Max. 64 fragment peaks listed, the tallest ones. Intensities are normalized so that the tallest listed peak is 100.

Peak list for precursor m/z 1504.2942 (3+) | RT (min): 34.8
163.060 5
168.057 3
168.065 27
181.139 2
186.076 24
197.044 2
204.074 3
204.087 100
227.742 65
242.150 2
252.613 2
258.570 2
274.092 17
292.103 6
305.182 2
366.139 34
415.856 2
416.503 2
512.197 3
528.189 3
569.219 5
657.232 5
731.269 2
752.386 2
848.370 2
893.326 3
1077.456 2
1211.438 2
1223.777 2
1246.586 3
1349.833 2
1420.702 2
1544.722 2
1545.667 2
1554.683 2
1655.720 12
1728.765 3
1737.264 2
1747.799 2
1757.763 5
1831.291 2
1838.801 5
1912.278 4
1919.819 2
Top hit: no reliable match

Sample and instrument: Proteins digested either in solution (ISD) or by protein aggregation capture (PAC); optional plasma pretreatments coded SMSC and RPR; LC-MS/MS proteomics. Digestion protease: trypsin. These are HCD spectra.